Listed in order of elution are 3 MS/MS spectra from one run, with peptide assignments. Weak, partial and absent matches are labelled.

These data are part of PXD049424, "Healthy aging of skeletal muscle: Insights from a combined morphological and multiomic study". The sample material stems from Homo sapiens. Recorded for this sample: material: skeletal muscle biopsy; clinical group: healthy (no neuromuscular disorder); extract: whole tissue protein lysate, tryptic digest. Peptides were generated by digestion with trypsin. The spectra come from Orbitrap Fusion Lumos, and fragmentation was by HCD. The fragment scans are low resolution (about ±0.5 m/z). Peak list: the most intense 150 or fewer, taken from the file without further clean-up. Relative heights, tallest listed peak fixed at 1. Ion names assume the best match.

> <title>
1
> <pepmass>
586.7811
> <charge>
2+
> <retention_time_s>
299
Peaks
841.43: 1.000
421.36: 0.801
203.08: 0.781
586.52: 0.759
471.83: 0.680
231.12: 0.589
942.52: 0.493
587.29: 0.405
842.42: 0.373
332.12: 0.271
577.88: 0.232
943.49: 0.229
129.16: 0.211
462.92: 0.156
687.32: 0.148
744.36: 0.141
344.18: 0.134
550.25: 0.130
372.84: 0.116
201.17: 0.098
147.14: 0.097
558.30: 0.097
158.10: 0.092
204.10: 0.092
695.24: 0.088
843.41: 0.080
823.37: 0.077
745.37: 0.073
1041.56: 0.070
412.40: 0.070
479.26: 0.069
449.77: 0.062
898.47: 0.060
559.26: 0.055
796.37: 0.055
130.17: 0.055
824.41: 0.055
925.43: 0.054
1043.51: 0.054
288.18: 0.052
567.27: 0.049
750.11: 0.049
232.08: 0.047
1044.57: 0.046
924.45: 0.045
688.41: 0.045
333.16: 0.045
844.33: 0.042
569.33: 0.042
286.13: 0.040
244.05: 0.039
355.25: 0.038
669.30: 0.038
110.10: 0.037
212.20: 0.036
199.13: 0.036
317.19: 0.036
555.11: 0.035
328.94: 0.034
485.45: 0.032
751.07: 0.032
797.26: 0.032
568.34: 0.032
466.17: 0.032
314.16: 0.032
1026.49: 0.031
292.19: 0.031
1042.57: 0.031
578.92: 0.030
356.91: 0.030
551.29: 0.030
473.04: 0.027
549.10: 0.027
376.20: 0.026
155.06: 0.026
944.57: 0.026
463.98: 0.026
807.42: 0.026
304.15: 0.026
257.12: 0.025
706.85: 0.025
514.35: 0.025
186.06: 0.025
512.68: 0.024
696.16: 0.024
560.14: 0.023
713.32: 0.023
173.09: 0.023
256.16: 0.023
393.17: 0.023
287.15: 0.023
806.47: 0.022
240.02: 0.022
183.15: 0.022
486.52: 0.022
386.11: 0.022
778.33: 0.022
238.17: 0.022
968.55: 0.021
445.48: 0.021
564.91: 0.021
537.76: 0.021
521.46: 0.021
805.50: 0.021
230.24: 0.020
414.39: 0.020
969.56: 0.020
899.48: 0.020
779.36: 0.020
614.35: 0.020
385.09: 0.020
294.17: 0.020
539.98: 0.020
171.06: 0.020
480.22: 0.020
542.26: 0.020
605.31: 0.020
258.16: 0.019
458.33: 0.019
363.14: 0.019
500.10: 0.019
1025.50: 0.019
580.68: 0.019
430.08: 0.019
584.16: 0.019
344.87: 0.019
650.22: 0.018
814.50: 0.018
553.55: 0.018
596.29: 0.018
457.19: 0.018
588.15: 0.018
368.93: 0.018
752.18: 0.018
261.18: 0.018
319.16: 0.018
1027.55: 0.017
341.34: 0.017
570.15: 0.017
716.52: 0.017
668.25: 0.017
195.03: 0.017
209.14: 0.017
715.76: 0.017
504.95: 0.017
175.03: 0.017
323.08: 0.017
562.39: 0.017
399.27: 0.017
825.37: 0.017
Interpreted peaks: 110.10 (imm H) | 129.16 (y1-H2O+) | 147.14 (y1+) | 203.08 (a2+) | 231.12 (b2+) | 304.15 (a3+) | 314.16 (b3-H2O+) | 332.12 (b3+) | 344.18 (y6++) | 372.84 (y7++) | 376.20 (y3+) | 421.36 (y8++) | 462.92 (y9-H2O++) | 471.83 (y9++) | 479.26 (y4+) | 480.22 (y4+ M+1) | 550.25 (y5+) | 551.29 (y5+ M+1) | 577.88 (precursor-H2O++) | 669.30 (y6-H2O+) | 687.32 (y6+) | 688.41 (y6+ M+1) | 744.36 (y7+) | 745.37 (y7+ M+1) | 823.37 (y8-H2O+) | 841.43 (y8+) | 842.42 (y8+ M+1) | 898.47 (b9+) | 899.48 (b9+ M+1) | 924.45 (y9-H2O+) | 925.43 (y9-NH3+) | 942.52 (y9+) | 943.49 (y9+ M+1) | 1026.49 (b10+) | 1027.55 (b10+ M+1) | 1041.56 (y10+) | 1042.57 (y10+ M+1)
Matches:
- MVTPGHACTQK (confidence 90%)

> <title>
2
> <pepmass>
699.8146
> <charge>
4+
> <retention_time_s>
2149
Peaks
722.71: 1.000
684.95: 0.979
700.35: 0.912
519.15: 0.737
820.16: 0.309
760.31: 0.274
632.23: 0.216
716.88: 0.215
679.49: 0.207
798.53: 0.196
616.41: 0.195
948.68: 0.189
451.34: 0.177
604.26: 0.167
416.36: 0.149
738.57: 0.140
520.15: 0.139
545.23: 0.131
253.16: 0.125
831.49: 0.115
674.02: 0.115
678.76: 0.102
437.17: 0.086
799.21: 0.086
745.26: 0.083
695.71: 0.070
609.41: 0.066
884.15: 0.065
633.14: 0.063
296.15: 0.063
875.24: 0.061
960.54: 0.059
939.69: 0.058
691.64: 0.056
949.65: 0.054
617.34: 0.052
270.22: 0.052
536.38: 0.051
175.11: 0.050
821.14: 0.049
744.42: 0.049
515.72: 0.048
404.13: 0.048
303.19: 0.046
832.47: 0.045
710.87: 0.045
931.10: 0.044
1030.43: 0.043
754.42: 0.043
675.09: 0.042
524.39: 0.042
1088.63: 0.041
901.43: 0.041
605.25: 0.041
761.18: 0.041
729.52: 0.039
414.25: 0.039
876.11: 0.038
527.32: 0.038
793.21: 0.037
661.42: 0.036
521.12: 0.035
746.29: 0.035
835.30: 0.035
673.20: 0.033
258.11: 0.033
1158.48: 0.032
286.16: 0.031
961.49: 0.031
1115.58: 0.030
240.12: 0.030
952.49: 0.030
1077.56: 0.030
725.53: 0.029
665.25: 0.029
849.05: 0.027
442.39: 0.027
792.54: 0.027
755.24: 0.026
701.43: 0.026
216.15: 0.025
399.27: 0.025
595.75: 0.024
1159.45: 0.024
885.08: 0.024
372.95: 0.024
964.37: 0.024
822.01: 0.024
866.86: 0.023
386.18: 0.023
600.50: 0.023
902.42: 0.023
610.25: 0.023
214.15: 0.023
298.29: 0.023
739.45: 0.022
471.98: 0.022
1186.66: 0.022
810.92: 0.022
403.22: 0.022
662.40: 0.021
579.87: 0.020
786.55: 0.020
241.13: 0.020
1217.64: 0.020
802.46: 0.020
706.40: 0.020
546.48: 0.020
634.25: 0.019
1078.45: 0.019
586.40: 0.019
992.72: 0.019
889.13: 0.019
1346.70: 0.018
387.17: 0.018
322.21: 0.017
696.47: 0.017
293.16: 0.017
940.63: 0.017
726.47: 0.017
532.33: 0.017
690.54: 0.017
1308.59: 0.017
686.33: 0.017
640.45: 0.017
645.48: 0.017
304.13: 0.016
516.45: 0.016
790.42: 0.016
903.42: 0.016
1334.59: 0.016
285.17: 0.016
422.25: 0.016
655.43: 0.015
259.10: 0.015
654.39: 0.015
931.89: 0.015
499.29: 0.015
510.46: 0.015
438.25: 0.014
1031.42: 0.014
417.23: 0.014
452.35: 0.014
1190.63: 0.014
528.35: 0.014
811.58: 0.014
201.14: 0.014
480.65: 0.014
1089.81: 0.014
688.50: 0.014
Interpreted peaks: 175.11 (y1+) | 253.16 (b2+) | 286.16 (y2-NH3+) | 303.19 (y2+) | 399.27 (y3-NH3+) | 404.13 (b3+) | 416.36 (y3+) | 417.23 (y3+ M+1) | 451.34 (b7++) | 519.15 (b4+) | 520.15 (b4+ M+1) | 545.23 (y4+ or y9++) | 604.26 (a5+) | 616.41 (y5+) | 617.34 (y5+ M+1) | 632.23 (b5+) | 633.14 (b5+ M+1) | 674.02 (y11++) | 684.95 (y16+++ or b16+++) | 722.71 (y17+++) | 738.57 (y12++) | 744.42 (y6+) | 745.26 (b6+) | 746.29 (b6+ M+1) | 760.31 (y18+++) | 798.53 (y19+++) | 820.16 (y13++) | 831.49 (y7+) | 832.47 (y7+ M+1) | 901.43 (b7+) | 902.42 (b7+ M+1) | 948.68 (y15++) | 960.54 (y8+) | 961.49 (y8+ M+1) | 1030.43 (b8+) | 1031.42 (b8+ M+1) | 1088.63 (y9+) | 1089.81 (y9+ M+1) | 1158.48 (b9+) | 1159.45 (b9+ M+1)
Matches:
- HDC[+47.9847]DLLREQYEEEQESKAELQR (confidence 40%)

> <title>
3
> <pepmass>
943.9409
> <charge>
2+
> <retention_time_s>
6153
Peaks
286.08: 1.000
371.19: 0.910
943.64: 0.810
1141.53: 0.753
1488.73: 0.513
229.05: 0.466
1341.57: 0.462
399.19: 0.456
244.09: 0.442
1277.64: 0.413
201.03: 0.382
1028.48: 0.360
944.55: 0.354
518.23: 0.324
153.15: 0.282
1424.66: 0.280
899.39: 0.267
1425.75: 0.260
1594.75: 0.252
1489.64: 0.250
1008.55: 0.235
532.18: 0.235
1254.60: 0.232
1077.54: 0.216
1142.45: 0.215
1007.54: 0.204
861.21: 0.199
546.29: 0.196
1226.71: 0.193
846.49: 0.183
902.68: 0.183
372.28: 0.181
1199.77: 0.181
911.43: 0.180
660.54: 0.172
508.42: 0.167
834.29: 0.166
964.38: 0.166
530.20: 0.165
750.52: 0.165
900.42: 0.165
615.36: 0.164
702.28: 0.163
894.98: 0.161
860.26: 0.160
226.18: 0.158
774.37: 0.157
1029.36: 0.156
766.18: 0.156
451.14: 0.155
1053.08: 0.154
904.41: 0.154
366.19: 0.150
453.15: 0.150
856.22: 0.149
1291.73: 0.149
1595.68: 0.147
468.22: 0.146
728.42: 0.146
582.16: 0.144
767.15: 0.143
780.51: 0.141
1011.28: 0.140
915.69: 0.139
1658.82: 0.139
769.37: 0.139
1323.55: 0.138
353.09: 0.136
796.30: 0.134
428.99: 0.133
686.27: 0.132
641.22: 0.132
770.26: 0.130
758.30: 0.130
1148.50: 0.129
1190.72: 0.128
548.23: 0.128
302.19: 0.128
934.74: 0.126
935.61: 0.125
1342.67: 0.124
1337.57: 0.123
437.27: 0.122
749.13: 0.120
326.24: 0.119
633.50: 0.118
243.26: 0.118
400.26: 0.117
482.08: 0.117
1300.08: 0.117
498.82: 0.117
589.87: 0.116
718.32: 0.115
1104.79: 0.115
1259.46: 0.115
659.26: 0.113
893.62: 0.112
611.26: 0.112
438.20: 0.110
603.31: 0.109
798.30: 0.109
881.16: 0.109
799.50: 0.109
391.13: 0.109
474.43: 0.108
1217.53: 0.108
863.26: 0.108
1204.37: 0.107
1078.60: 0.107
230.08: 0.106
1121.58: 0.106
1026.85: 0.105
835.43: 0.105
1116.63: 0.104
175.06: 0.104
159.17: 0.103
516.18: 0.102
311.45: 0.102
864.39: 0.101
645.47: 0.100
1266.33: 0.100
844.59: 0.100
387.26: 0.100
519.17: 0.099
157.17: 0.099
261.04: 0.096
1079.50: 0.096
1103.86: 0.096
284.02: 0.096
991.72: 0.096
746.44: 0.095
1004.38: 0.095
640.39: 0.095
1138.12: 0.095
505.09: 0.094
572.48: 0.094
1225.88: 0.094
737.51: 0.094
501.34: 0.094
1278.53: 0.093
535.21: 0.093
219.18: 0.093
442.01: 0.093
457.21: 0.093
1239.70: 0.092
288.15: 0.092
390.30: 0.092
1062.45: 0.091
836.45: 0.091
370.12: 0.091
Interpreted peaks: 201.03 (a2+) | 226.18 (y2-H2O+) | 229.05 (b2+) | 244.09 (y2+) | 286.08 (b3+) | 371.19 (a4+) | 391.13 (y3+) | 399.19 (b4+) | 400.26 (b4+ M+1) | 518.23 (a5+) | 546.29 (b5+) | 615.36 (b6-H2O+) | 641.22 (y5+) | 728.42 (b7-H2O+) | 746.44 (b7+) | 899.39 (y7+) | 900.42 (y7+ M+1) | 1028.48 (y8+) | 1029.36 (y8+ M+1) | 1141.53 (y9+) | 1142.45 (y9+ M+1) | 1254.60 (y10+) | 1341.57 (y11+) | 1342.67 (y11+ M+1) | 1488.73 (y12+) | 1489.64 (y12+ M+1) | 1658.82 (y14+)
Matches:
- PMGIFSILEEECM[+15.9949]FPK (confidence 90%)